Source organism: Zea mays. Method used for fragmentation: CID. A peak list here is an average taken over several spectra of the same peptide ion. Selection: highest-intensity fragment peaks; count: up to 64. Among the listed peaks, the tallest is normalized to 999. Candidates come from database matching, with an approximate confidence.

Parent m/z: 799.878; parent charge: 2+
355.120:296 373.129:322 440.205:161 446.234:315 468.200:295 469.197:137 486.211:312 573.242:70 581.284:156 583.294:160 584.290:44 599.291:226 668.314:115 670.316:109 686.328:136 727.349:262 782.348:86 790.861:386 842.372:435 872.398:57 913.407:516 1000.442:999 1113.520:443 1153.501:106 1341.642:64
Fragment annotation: y4 at 446.234, y5 at 583.294, y6 at 670.316, y7 at 727.349, y8 at 842.372, y9 at 913.407, y10 at 1000.442, y11 at 1113.520, y13 at 1341.642, b3 at 373.129, b4 at 486.211, b5 at 599.291, b6 at 686.328, b8 at 872.398, b11 at 1153.501, b3-18 at 355.120, b4-18 at 468.200, b4-17 at 469.197, b5-18 at 581.284, b6-18 at 668.314, precursor-18^2 at 790.861, y5 M+1 at 584.290
Plausible peptides:
#1 EQDLLSAN[Deamidated]GSHPAMK (prob. 0.99)
Mods: deamidation on N8 | Formula: C66H107N19O25S | Explained intensity: 95% | Bond coverage: 10 of 14 | Stretches of unproven order: E1-Q2, P12-K15